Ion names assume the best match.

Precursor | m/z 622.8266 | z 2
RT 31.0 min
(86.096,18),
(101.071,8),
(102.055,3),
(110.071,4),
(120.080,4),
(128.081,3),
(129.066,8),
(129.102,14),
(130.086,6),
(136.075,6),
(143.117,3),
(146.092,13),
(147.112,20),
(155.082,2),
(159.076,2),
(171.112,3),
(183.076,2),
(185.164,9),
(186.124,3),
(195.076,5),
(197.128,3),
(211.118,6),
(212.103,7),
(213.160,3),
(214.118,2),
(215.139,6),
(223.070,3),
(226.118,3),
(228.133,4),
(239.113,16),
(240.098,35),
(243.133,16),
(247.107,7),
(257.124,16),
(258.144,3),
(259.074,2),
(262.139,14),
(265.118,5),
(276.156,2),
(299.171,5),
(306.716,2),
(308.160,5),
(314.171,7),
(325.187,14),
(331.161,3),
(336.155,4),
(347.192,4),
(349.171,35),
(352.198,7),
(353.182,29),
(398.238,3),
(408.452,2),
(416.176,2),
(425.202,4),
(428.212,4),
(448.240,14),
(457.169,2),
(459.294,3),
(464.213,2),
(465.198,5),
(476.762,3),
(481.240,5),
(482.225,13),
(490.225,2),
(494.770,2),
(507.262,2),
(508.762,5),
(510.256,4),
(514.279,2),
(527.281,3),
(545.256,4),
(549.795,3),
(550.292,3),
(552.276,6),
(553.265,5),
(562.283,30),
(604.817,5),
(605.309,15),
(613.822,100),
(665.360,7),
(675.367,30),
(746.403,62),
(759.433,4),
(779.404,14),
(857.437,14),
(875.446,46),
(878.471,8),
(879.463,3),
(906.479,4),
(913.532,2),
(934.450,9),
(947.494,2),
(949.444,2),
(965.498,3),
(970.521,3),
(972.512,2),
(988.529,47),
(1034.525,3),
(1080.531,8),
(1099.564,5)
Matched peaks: 147.11 -> y1; 262.14 -> y2; 349.17 -> y3; 448.24 -> y4; 562.28 -> y5; 675.37 -> y6; 746.40 -> y7; 875.45 -> y8; 988.53 -> y9; 494.77 -> y9(2+); 257.12 -> b2; 129.10 -> y1-H2O; 130.09 -> y1-NH3; 331.16 -> y3-H2O; 545.26 -> y5-NH3; 857.44 -> y8-H2O; 970.52 -> y9-H2O; 1099.56 -> y10-NH3; 549.80 -> y10-H2O(2+); 239.11 -> b2-H2O; 240.10 -> b2-NH3; 352.20 -> b3-H2O; 353.18 -> b3-NH3; 481.24 -> b4-H2O; 482.23 -> b4-NH3; 552.28 -> b5-H2O; 553.27 -> b5-NH3; 665.36 -> b6-H2O; 779.40 -> b7-H2O; 878.47 -> b8-H2O; 879.46 -> b8-NH3; 965.50 -> b9-H2O; 1080.53 -> b10-H2O; 101.07 -> a1; 613.82 -> parent-H2O(2+); 186.12 -> int(NV-CO); 214.12 -> int(NV); 215.14 -> int(LE-CO); 228.13 -> int(LN); 243.13 -> int(LE); 299.17 -> int(ALN); 314.17 -> int(LEA); 398.24 -> int(ALNV); 416.18 -> int(NVSD); 428.21 -> int(EALN); 86.10 -> imm L/I; 102.06 -> imm E; 550.29 -> y10-H2O(2+) 13C
Best hit: QQLEALNVSDK (confidence 99%)
Elemental formula: C52H89N15O20
Calculated mass: 1243.6408 Da
Precursor error: -1.8 ppm
Backbone bonds with an ion: 9 of 10
Neutral mass: 1243.639 Da
Order not fixed by the main ion series: none

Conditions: Sample: Prevotella intermedia ATCC 25611 = DSM 20706. Digestion: trypsin. The mass spectrometer was Orbitrap Fusion Lumos.